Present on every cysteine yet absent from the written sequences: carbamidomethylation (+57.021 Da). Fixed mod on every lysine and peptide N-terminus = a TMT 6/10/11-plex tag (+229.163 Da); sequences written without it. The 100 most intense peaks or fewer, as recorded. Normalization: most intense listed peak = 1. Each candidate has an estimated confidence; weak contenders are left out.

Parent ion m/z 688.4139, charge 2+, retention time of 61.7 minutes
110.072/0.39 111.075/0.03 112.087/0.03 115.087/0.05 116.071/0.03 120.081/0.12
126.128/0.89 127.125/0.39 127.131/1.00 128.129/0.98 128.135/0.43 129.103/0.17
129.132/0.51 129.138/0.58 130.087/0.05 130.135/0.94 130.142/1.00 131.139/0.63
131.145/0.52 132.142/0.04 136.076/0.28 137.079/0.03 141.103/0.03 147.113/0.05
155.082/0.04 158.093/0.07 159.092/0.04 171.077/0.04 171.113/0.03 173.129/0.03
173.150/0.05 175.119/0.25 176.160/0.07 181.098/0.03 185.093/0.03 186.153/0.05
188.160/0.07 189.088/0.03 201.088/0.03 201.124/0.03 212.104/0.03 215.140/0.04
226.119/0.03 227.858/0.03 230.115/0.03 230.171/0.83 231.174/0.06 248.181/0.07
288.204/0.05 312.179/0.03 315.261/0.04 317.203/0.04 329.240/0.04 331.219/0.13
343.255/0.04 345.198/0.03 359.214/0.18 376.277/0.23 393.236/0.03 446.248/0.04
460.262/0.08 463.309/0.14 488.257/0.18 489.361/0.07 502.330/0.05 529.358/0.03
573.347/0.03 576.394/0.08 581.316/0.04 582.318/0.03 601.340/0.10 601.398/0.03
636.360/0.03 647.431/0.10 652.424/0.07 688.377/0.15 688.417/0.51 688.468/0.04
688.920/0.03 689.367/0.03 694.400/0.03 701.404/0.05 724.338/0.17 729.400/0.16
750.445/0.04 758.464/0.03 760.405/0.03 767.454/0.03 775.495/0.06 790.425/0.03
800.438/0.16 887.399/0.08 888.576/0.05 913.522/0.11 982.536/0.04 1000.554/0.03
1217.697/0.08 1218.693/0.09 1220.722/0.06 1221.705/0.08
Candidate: EELQALSK (99%)
Mods: only the fixed ones
Precursor error: +0.6 ppm
Explained intensity: 74%
Fragment annotation: 126.128 tag reporter; 127.125 tag reporter; 127.131 tag reporter; 128.129 tag reporter; 128.135 tag reporter; 129.132 tag reporter; 129.138 tag reporter; 130.135 tag reporter; 130.142 tag reporter; 131.139 tag reporter; 131.145 tag reporter; 132.142 tag reporter isotope; 230.171 tag ion; 231.174 tag ion isotope; 331.219 a_1; 359.214 b_1; 376.277 y_1; 460.262 a_2; 463.309 y_2; 488.257 b_2; 573.347 a_3; 576.394 y_3; 601.340 b_3; 647.431 y_4; 688.417 parent++; 688.920 parent++ isotope; 701.404 a_4; 729.400 b_4; 758.464 y_5-NH3; 775.495 y_5; 800.438 b_5; 888.576 y_6; 913.522 b_6; 982.536 b_7-H2O; 1000.554 b_7

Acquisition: In terms of species, the sample is from Drosophila melanogaster. Recorded for this sample: extract: iPOND streptavidin pull-down of EdU-labelled nascent chromatin; multiplexed conditions: EdU pulse and thymidine chase replicates. Protease for the digest: trypsin. Fragmentation: HCD.